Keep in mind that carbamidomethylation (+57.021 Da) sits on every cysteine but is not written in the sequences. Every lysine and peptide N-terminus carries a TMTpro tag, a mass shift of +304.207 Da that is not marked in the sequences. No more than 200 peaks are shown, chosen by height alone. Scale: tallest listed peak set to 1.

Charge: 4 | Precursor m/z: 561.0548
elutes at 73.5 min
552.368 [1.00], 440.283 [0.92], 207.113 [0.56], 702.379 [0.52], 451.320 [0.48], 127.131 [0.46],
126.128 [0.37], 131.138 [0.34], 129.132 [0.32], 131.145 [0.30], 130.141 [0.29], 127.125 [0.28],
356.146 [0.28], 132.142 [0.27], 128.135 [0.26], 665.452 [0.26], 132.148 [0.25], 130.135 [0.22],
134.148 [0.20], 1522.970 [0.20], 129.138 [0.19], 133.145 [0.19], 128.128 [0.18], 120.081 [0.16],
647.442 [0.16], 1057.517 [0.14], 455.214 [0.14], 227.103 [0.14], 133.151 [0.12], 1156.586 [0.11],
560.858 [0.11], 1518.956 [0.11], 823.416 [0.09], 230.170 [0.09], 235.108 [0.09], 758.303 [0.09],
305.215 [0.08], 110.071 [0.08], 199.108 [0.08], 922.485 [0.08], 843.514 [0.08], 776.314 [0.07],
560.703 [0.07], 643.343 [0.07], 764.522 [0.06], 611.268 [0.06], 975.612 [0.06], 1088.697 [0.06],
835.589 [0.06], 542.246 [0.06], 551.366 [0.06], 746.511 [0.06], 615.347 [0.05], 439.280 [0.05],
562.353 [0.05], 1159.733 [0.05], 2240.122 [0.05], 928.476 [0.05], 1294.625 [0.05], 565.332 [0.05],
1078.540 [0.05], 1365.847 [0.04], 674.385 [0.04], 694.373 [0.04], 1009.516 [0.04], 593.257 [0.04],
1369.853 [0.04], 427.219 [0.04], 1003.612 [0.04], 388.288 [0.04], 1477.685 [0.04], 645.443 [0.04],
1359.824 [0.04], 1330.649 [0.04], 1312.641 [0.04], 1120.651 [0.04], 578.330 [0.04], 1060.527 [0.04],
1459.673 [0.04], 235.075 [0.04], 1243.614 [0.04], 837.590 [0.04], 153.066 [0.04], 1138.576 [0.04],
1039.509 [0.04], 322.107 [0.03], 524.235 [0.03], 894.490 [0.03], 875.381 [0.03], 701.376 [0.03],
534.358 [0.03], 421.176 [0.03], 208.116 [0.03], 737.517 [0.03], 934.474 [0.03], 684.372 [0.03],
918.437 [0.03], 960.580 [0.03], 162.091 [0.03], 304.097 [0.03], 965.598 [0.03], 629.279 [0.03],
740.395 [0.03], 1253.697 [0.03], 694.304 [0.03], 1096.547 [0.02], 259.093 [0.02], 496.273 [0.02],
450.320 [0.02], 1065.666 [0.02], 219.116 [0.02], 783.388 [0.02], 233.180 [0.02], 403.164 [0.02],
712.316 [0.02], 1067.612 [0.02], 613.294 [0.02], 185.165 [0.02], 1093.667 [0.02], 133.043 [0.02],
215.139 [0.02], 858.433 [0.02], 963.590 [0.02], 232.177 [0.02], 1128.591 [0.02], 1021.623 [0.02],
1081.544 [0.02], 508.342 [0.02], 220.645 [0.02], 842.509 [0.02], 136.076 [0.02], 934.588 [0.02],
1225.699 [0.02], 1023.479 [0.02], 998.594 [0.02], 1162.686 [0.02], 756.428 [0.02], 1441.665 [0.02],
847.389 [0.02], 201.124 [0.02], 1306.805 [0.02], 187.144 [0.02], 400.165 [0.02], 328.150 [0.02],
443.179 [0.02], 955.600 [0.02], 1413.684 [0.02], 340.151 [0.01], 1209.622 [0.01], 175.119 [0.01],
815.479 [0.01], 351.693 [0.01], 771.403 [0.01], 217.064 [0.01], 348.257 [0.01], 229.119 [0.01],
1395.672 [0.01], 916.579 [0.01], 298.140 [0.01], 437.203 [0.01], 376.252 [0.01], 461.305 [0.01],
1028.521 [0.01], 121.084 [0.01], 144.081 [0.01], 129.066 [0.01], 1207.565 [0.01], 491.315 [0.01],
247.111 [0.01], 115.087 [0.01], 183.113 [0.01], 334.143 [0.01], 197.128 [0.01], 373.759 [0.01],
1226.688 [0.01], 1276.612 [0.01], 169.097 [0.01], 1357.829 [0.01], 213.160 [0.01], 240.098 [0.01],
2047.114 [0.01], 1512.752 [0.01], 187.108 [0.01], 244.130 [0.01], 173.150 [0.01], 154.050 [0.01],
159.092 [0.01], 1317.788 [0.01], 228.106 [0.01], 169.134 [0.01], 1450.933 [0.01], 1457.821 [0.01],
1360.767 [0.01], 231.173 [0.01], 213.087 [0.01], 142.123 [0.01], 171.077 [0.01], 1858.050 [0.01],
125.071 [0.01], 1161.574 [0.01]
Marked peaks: 451.320 -> y1 +K | 552.368 -> y2 +T | 665.452 -> y3 +L | 764.522 -> y4 +V | 998.594 -> y6 +SM(+15.99) | 702.379 -> b3 +SFY | 928.476 -> b5 +PE | 1057.517 -> b6 +E | 1156.586 -> b7 +V | 1243.614 -> b8 +S | 1330.649 -> b9 +S | 1477.685 -> b10 +M(+15.99) | 534.358 -> y2-H2O | 647.442 -> y3-H2O | 746.511 -> y4-H2O | 373.759 -> y4-H2O++ | 934.588 -> y6-CH4SO | 1021.623 -> y7-CH4SO | 1067.612 -> y7-H2O | 684.372 -> b3-H2O | 1039.509 -> b6-H2O | 1138.576 -> b7-H2O | 1312.641 -> b9-H2O | 1413.684 -> b10-CH4SO | 1459.673 -> b10-H2O | 1512.752 -> b11-CH4SO | 674.385 -> a3 | 1128.591 -> a7 | 304.097 -> int(SSM(+15.99)-H2O) | 322.107 -> int(SSM(+15.99)) | 334.143 -> int(SM(+15.99)V) | 356.146 -> int(PEE) | 421.176 -> int(VSSM(+15.99)) | 455.214 -> int(PEEV) | 542.246 -> int(PEEVS) | 629.279 -> int(PEEVSS) | 120.081 -> imm(F) | 136.076 -> imm(Y) | 305.215 -> tag ion | 126.128 -> reporter | 127.125 -> reporter | 127.131 -> reporter | 128.128 -> reporter | 128.135 -> reporter | 129.132 -> reporter | 129.138 -> reporter | 130.135 -> reporter | 130.141 -> reporter | 131.138 -> reporter | 131.145 -> reporter | 132.142 -> reporter | 132.148 -> reporter | 133.145 -> reporter | 133.151 -> reporter | 134.148 -> reporter | 121.084 -> imm(F) 13C
Proposed peptide: SFYPEEVSSM(+15.99)VLTK - very high, 99%
Modifications: oxidation on M10 | Chemical formula: C89[13C]14H163N17[15N]4O31S | Intensity explained: 59% | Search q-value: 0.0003 | Observed mass: 2240.190 Da | Order not fixed by the main ion series: S1-Y3, P4-E5

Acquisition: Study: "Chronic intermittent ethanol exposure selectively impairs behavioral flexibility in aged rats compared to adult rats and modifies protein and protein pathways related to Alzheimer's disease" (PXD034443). Sampled organism(s): Rattus norvegicus. Experimental condition: material: hippocampus; time: young adult (8 weeks old at start); tmt mix: ethanol gavage and water gavage rats; fraction: 5. Enzyme used for proteolysis: trypsin. Mass spectrometer used: Q Exactive HF.